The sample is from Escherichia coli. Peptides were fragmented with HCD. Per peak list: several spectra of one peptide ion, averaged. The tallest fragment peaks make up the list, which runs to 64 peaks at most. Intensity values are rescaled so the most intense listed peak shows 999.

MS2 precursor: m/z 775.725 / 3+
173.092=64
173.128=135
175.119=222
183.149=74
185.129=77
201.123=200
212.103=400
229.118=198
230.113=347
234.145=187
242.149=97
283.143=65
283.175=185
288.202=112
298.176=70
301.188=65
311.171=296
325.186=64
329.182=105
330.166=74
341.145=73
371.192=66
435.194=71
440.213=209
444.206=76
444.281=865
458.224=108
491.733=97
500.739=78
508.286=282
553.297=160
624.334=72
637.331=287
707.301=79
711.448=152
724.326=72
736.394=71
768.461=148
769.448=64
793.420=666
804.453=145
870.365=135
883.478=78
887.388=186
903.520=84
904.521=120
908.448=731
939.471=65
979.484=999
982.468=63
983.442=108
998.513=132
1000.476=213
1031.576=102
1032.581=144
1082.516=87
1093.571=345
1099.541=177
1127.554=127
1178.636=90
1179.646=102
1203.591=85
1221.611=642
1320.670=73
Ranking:
  QTDEHLYIVVEDDGPGIPLSK (prob. 99%)
Modified residues: none; Chemical formula: C103H161N25O36; Calculated monoisotopic mass: 2324.1536 Da; Intensity explained: 32%; Bonds covered: 10 of 20; From protein: Sensor protein PhoQ (phoQ, P23837); Location: 404-424; Organism: Escherichia coli; Order not fixed by the main ion series: Q1-T2, D3-L6, G14-I17, P18-L19, S20-K21
Peak labels: b2-H2O = 212.103, b2 = 230.113, y2 = 234.145, internal-PLS = 298.176, internal-GPGI = 325.186, b7-H2O^2 = 435.194, y4 = 444.281, b8-H2O^2 = 491.733, b8^2 = 500.739, b6-NH3 = 707.301, b6 = 724.326, y8 = 768.461, b7-NH3 = 870.365, b7 = 887.388, b8-H2O = 982.468, b8-NH3 = 983.442, y10 = 998.513, b8 = 1000.476, b9-NH3 = 1082.516, b9 = 1099.541, y11 = 1127.554